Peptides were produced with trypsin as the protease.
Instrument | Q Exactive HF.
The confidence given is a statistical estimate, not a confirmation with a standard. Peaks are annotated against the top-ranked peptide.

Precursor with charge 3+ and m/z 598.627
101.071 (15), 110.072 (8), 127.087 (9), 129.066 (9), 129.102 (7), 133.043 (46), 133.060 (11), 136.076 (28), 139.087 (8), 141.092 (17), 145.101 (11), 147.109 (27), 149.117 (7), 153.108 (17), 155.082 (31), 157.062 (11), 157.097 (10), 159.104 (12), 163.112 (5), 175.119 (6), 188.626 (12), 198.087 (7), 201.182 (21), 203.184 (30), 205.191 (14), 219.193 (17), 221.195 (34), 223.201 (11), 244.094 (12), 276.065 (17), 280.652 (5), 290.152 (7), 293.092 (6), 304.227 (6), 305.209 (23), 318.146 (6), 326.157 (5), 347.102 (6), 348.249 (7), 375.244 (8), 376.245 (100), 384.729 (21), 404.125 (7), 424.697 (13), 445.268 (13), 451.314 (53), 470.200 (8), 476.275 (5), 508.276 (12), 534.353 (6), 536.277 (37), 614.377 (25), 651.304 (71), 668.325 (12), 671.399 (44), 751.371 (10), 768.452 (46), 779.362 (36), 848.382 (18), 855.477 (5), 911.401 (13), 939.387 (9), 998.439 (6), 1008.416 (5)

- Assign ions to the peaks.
  101.071 → imm Q
127.087 → int(PG-CO)
133.043 → imm C(cam)
136.076 → imm Y
155.082 → int(PG)
276.065 → int(C(+57.02)D)
305.209 → intact tag
348.249 → a1
376.245 → b1
384.729 → y4^2
451.314 → y1
508.276 → a2
536.277 → b2
614.377 → y2
651.304 → b3
671.399 → y3
751.371 → a4
768.452 → y4
779.362 → b4
855.477 → y5
911.401 → a5
939.387 → b5
1008.416 → b6-H2O

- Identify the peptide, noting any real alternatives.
  (+304.21)-AC(+57.02)DQC(+57.02)SPGYK(+304.21)
Assignment confidence: 0.99

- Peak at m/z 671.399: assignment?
  It is y3 at m/z 671.399: the last 3 residues (GYK), charge 1+.

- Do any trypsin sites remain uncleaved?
  None.